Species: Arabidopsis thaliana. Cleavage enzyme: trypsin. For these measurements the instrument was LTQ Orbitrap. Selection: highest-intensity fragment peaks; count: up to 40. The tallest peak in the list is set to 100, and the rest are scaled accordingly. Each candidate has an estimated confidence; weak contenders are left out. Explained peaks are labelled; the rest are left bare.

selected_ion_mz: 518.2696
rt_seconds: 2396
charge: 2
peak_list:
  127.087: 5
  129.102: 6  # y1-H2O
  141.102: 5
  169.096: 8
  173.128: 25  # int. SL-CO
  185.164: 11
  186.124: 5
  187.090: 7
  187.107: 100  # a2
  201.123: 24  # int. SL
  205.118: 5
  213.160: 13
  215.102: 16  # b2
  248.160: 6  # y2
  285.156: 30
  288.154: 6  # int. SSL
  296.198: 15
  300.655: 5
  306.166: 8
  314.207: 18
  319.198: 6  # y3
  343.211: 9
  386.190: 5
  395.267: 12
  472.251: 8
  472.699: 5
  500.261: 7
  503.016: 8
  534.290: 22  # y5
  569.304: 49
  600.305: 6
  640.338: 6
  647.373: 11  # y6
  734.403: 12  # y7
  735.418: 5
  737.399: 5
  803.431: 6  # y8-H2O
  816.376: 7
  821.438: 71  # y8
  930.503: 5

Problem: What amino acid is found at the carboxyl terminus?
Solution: Lysine, K.

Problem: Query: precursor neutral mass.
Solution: In daltons, 1034.525, from (m/z − 1.00728) × 2.

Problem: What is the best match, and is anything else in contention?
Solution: DVSSLSQATK
Match confidence: very strong

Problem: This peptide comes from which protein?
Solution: (thale cress) hypothetical protein (AT9943_LOCUS21765, A0A7G2FJE9), residues 827 to 836; the same sequence is also encoded elsewhere (other genes: 3).